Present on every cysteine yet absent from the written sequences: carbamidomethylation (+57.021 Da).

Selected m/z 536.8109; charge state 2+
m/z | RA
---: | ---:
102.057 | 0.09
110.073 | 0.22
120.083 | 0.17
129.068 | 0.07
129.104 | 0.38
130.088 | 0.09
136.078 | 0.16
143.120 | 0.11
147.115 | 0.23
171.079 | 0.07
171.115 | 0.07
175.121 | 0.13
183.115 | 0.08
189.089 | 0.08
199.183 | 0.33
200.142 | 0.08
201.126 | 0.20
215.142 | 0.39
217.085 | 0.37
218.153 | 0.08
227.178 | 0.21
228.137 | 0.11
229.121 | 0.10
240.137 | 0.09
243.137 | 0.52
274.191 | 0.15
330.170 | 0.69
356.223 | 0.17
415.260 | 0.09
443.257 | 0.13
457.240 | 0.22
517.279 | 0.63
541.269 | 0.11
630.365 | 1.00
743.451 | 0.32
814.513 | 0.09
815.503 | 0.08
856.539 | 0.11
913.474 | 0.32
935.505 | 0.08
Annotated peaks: 175.12 = y1+ +R | 274.19 = y2+ +V | 517.28 = y5+ +GGE | 630.37 = y6+ +I | 743.45 = y7+ +I | 856.54 = y8+ +L | 217.09 = b2+ +TD | 330.17 = b3+ +L | 443.26 = b4+ +I | 189.09 = a2+ | 415.26 = a4+ | 143.12 = int(IG-CO) | 171.12 = int(IG) | 199.18 = int(LI-CO) | 201.13 = int(DL-CO) | 227.18 = int(LI) | 228.14 = int(IGG) | 229.12 = int(DL) | 102.06 = Imm-E
Interpretation: TDLIIGGEVR
Reliability: confident
Lower-ranked matches: -
Matched intensity: 57%
Cleavages seen: 6 of 9
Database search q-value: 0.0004
Protein: Isopentenyl-diphosphate delta-isomerase (fni, A0AAW9JZC8)
Measured neutral mass: 1071.607 Da
Stretches of unproven order: T1-D2, G6-E8

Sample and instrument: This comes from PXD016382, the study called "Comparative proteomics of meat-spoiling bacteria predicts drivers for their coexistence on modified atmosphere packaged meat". The sample: material: bacterial cells; medium: meat simulation medium; time: exponential growth phase. The sample was digested using trypsin. The mass spectrometer used was Q Exactive HF-X, with HCD as the fragmentation method.